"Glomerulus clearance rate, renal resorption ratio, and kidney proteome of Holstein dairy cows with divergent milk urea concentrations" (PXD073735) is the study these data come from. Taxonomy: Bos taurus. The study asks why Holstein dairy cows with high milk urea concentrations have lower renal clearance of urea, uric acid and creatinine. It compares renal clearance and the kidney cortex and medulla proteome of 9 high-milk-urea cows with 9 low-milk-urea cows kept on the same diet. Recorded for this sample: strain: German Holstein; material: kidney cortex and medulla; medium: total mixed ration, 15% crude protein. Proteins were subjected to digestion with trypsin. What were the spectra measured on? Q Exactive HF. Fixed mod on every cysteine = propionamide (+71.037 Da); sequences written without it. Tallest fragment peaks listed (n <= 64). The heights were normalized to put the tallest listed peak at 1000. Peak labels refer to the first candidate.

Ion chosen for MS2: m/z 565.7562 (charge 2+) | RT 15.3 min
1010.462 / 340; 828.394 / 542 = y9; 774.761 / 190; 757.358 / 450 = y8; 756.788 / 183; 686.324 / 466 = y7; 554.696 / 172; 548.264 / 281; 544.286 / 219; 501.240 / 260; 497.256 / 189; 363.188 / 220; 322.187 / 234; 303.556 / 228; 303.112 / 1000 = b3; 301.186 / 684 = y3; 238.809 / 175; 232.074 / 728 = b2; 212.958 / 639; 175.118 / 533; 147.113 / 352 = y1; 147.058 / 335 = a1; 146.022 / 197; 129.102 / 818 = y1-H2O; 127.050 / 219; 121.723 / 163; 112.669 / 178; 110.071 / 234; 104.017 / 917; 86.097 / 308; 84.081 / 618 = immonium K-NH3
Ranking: {"CGAAAGGPCPGK": 0.99}
PTMs: only the fixed ones
Precursor error: -2.7 ppm
Share of listed intensity explained: 50%
Cleavages seen: 6 of 11
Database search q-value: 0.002
Protein match: Solute carrier family 34 member 3 (SLC34A3, G3MXY5)
Protein positions: 290-301
Organism: Bos taurus
Cleavage: one end was not made by the enzyme
Residues the ladder does not order: C1-G2, G6-C9, P10-G11